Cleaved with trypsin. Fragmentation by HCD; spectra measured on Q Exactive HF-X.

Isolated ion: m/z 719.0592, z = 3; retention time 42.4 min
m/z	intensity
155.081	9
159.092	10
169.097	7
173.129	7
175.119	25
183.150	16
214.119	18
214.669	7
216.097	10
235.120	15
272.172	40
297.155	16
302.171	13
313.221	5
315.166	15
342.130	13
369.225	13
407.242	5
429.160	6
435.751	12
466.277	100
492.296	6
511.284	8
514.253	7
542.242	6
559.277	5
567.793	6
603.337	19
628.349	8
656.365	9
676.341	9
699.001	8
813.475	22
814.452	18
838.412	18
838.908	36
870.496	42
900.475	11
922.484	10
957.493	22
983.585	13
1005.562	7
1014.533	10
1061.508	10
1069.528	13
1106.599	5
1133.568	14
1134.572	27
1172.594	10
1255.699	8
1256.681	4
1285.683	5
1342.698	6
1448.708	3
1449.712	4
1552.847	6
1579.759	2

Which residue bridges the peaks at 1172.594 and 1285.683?
Observed difference: 113.089. Matching residue: leucine or isoleucine (L/I). Residue mass: 113.084.

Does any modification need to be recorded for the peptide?
No, none.

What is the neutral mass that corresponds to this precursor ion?
It comes to 2154.156 Da, via (m/z − 1.00728) × 3.

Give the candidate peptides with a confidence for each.
KLASQGDSIGSQLGPIHPPPR (secure)

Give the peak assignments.
466.277 [y4] | 870.496 [y8] | 272.172 [y2] | 175.119 [y1] | 957.493 [b10] | 813.475 [y7] | 603.337 [y5] | 235.120 [internal HP] | 302.171 [y5++] | 369.225 [y3] | 983.585 [y9] | 435.751 [y8++] | 900.475 [b9] | 1172.594 [b12] | 216.097 [internal SQ] | 155.081 [internal GP] | 511.284 [b5-NH3] | 628.349 [y12++] | 1255.699 [y12] | 514.253 [b11-NH3++] | 1342.698 [b14] | 492.296 [y9++] | 1552.847 [b16] | 407.242 [y7++] | 1285.683 [b13] | 313.221 [b3]

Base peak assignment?
That peak, m/z 466.277, is y4: the last 4 residues (PPPR), charge 1+.

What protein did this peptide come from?
Far upstream element-binding protein 2 (Khsrp, Q3U0V1), residues 123 to 143.

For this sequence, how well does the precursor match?
We calculate m/z 719.0588, so the error is +0.6 ppm.

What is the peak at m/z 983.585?
For m/z 983.585, the assignment is y9: the last 9 residues (LGPIHPPPR), charge 1+.